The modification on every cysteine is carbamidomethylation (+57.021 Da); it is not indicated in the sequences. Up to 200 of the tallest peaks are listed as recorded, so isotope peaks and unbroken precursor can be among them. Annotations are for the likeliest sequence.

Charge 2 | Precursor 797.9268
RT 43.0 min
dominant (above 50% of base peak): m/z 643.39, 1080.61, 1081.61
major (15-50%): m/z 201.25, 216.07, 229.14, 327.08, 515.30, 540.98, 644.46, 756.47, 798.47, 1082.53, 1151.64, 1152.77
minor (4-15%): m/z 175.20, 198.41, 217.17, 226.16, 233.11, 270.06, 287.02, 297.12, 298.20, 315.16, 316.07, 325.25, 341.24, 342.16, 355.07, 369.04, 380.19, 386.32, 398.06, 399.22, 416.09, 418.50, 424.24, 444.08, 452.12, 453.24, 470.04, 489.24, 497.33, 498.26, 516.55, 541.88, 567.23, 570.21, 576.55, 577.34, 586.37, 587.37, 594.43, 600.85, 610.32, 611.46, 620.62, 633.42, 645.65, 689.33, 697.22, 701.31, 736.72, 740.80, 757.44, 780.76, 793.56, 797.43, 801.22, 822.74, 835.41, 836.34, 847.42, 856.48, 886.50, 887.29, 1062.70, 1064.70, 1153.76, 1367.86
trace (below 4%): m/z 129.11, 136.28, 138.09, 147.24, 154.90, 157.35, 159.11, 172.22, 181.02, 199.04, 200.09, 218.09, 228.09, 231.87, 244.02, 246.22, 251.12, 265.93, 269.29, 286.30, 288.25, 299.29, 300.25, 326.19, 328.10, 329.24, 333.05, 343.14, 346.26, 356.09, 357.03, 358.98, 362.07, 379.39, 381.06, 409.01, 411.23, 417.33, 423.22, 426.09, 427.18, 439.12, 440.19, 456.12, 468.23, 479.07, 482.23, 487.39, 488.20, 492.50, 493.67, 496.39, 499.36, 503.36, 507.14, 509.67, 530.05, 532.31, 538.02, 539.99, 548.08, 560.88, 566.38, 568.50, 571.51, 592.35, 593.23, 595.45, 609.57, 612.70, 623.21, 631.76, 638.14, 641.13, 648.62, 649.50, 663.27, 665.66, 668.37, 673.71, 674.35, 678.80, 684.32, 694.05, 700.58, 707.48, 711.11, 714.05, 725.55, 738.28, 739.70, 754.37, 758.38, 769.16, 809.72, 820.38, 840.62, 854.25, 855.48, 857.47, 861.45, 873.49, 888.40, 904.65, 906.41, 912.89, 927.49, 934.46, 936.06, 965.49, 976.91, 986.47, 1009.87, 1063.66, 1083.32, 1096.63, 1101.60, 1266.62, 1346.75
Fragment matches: y1-H2O+ 129.11 | a2+ 201.25 | b2+ 229.14 | y2+ 246.22 | b3-H2O+ 298.20 | b4+ 444.08 | y4+ 489.24 | b5-H2O+ 497.33 | b5-NH3+ 498.26 | b5-NH3+ isotope 499.36 | b5+ 515.30 | y10++ 540.98 | y11++ 576.55 | y5+ 586.37 | y6+ 643.39 | y7+ 756.47 | y7+ isotope 757.44 | y8+ 855.48 | y10+ 1080.61 | y11+ 1151.64
First choice: VESQAPQVLGPNEVK
Reliability: secure, 99%
Next best: none close
Elemental formula: C69H115N19O24; Monoisotopic mass: 1593.8362 Da; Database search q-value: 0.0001; Protein's organism: Methylorubrum extorquens

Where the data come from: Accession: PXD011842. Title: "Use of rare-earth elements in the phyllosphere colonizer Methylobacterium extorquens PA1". The sample was taken from Methylorubrum extorquens PA1. Experimental condition: strain: PA1; material: bacterial cells; setting: in planta (Arabidopsis thaliana phyllosphere). Enzymatic digestion was performed using trypsin. Instrument = Orbitrap Fusion; fragmentation = HCD. Low-resolution MS/MS; allow 0.5 m/z on fragment masses.